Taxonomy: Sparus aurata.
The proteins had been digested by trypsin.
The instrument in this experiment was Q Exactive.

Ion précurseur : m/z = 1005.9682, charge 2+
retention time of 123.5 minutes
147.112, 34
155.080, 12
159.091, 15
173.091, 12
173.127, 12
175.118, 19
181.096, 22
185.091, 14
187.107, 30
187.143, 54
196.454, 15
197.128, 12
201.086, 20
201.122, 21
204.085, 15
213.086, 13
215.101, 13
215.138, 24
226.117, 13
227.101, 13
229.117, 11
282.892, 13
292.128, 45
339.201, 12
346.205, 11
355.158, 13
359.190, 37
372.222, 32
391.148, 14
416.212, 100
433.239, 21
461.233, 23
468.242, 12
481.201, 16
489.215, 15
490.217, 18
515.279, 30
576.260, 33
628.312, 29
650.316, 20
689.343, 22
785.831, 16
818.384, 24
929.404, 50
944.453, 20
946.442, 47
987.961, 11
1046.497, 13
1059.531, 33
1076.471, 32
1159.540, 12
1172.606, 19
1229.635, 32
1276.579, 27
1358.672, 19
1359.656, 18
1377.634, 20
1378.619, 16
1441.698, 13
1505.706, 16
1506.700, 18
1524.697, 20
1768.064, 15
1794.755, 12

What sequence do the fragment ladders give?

In neutral form, the 2+ precursor at m/z 1005.9682 has a mass of 2009.922 Da.

y series, C-terminal end first, starting from the mass of water plus a proton (19.018):
y1 147.112: +128.094 = K
y3 346.205: +199.093 = a gap (could be A + Q, in either order)
y4 461.233: +115.028 = D
y5 576.260: +115.027 = D
y6 689.343: +113.083 = L/I
y7 818.384: +129.041 = E
y8 946.442: +128.058 = Q
y9 1059.531: +113.089 = L/I
y10 1172.606: +113.075 = L/I
y11 1229.635: +57.029 = G
y12 1358.672: +129.037 = E
y13 1505.706: +147.034 = M(+15.99)
Spacing between the final y ion and MH+: 505.22 = unidentified residues

These singly charged ions give only part of the sequence: <505.22>M[+15.9949]EGLLQELDD<199.093>K. Mass does not tell L from I, so L stands for either.

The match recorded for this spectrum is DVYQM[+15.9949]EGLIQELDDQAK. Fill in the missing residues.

DVYQ weighs 505.217, for the gap of 505.22.
QA weighs 199.096, for the gap of 199.093.
Calculated mass 2009.925 Da; observed 2009.922 Da.

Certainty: secure, 99%
What each peak is: y8 at 946.442, y1 at 147.112, y9 at 1059.531, y5 at 576.260, y11 at 1229.635, a2 at 187.107, y7 at 818.384, y4 at 461.233, y6 at 689.343, y2-NH3 at 201.122, y10 at 1172.606, y12 at 1358.672, y13 13C at 1506.700, y13 at 1505.706, b2 at 215.101, y3 at 346.205